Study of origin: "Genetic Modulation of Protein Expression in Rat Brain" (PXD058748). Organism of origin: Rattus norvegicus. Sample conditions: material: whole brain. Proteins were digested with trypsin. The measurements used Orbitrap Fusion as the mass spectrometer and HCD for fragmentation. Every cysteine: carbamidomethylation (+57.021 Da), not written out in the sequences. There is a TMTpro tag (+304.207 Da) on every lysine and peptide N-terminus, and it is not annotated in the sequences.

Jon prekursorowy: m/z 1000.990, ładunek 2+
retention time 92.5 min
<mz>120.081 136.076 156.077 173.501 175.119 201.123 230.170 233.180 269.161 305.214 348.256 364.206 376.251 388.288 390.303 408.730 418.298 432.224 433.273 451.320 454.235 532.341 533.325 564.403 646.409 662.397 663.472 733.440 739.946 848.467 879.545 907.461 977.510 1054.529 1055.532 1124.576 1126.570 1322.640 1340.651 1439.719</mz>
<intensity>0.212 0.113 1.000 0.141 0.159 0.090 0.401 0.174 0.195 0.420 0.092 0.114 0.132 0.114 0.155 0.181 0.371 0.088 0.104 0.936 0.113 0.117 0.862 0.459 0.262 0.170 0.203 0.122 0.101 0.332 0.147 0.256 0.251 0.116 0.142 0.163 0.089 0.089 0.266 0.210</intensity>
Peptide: AGVGSCAFATVEDYLH (99%)
Elemental formula: C82[13C]7H134N20[15N]2O28S | Monoisotopic mass: 1999.9634 Da | Matched intensity: 31% | Measured neutral mass: 1999.965 Da | Stretches of unproven order: G4-A7, A9-D13
Annotation: 156.077 [y1] | 305.214 [whole tag] | 907.461 [b7] | 120.081 [imm. F] | 269.161 [y2] | 1055.532 [b8+i] | 376.251 [b1] | 532.341 [b3] | 1054.529 [b8] | 136.076 [imm. Y] | 433.273 [b2] | 348.256 [a1] | 432.224 [y3]